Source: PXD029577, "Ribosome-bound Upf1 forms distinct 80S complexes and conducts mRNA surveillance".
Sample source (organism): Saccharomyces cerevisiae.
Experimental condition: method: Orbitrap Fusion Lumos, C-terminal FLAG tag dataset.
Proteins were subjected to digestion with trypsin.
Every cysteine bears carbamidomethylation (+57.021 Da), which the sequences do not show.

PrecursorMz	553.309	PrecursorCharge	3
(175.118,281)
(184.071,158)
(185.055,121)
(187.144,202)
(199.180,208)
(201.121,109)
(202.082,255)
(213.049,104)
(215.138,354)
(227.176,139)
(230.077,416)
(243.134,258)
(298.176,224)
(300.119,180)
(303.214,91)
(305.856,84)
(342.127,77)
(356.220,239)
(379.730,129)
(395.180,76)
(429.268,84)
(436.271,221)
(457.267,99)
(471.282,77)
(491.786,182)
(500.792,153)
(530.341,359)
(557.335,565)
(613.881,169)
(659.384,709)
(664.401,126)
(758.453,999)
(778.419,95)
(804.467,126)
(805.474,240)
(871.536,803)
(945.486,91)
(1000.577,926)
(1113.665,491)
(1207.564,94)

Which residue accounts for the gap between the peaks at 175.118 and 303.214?
Peak-to-peak difference 128.096; matches lysine (K), residue mass 128.095.

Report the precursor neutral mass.
Mass (neutral) 1656.905 Da, computed as (m/z − 1.00728) × 3.

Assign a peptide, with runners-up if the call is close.
* NDTTLLEIVENLKR, 99%

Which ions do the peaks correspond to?
175.12 (y1); 187.14 (int. TL-CO); 199.18 (int. LL-CO); 202.08 (a2); 213.05 (b2-NH3); 215.14 (int. TL); 227.18 (int. LL); 230.08 (b2); 243.13 (int. LE); 303.21 (y2); 356.22 (int. LLE); 379.73 (y6^2+); 429.27 (int. TTLL); 436.27 (y7^2+); 457.27 (int. TLLE); 491.79 (y8-H2O^2+); 500.79 (y8^2+); 530.34 (y4); 557.34 (y9^2+); 613.88 (y10^2+); 659.38 (y5); 664.40 (y11^2+); 758.45 (y6); 871.54 (y7); 1000.58 (y8); 1113.67 (y9)

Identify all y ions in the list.
y1, y2, y4, y5, y6, y7, y8, y9, y10 and y11.

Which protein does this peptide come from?
NAD-specific glutamate dehydrogenase (GDH2, P33327), residues 421 to 434.

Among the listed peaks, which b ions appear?
b2.